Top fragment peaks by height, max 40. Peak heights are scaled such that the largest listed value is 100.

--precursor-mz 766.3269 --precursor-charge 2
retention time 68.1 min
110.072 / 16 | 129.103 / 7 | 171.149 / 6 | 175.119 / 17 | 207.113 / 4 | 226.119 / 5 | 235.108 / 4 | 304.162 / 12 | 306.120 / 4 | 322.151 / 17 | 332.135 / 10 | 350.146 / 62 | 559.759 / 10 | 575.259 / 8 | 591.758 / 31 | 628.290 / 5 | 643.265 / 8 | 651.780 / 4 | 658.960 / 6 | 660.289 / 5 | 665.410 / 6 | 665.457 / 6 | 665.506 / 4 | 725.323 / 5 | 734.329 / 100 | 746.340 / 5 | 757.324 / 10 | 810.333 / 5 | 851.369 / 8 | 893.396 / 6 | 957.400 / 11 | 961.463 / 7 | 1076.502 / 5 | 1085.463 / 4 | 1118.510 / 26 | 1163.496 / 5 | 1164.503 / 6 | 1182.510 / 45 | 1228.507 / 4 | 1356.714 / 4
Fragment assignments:
175.12 y1+
304.16 y2+
810.33 y6+
957.40 y7+
1085.46 y8+
1182.51 y9+
591.76 y9++
660.29 y10++
350.15 b3+
575.26 b5+
851.37 b7+
1228.51 b10+
893.40 y7-CH4SO+
1118.51 y9-CH4SO+
1164.50 y9-H2O+
559.76 y9-CH4SO++
628.29 y10-CH4SO++
651.78 y10-NH3++
332.14 b3-H2O+
322.15 a3+
734.33 prec-CH4SO++
757.32 prec-H2O++
226.12 internal PQ
110.07 imm(H)
Putative peptide: [Gln->pyro-Glu]-QTHPQFETM[Oxidation]EER, secure
Modified residues: cyclisation to pyroglutamate on the N-terminus and oxidation on M9 | Formula: C64H94N18O24S | Mass error: -1.1 ppm

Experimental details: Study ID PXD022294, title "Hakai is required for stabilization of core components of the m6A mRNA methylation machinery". Species sampled: Drosophila melanogaster. Sample details: strain: S2R+; material: cells; genotype: control knockdown (lacZ dsRNA). Digestion protease: trypsin. Acquisition details: instrument Q Exactive Plus, fragmentation HCD.